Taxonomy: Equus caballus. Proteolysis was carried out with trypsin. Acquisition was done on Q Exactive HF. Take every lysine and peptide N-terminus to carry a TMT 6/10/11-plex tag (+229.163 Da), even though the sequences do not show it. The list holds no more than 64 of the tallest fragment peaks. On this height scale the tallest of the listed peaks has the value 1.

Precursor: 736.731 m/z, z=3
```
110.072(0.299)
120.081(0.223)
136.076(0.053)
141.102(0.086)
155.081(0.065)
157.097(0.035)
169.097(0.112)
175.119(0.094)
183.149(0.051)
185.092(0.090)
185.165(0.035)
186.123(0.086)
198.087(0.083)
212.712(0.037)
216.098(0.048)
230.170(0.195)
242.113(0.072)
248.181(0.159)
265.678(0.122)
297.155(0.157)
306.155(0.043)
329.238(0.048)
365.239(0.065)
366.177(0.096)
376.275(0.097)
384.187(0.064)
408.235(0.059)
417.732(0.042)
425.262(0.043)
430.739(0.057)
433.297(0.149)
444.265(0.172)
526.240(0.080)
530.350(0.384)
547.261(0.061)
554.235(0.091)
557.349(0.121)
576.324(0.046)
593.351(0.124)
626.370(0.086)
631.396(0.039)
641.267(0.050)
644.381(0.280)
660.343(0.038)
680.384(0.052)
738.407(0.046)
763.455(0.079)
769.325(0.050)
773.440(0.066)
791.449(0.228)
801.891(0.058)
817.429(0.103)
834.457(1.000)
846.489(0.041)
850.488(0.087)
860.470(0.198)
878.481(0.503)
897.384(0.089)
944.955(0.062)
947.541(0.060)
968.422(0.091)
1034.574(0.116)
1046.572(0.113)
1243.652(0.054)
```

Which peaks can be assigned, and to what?
175.119 y1 +R | 425.262 y3 +HL | 593.351 y5 +PA | 680.384 y6 +S | 834.457 y8 +PG | 417.732 y8^2 | 947.541 y9 +L | 1034.574 y10 +S | 329.238 b1 +V | 444.265 b2 +D | 557.349 b3 +L | 644.381 b4 +S | 791.449 b5 +F | 878.481 b6 +S | 1046.572 b8 +PA | 408.235 y3-NH3 | 576.324 y5-NH3 | 817.429 y8-NH3 | 626.370 b4-H2O | 773.440 b5-H2O | 860.470 b6-H2O | 1243.652 b10-H2O | 763.455 a5 | 850.488 a6 | 141.102 internal PA-CO | 155.081 internal PG | 157.097 internal SP-CO | 169.097 internal PA | 185.092 internal SP | 198.087 internal QS-H2O | 216.098 internal QS | 242.113 internal PGS | 297.155 internal PAQ | 306.155 internal PAH | 384.187 internal SPAQ | 547.261 internal PGSPAH | 110.072 immonium H | 120.081 immonium F | 230.170 tag ion

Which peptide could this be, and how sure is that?
VDLSFSPAQSLPGSPAHLR, high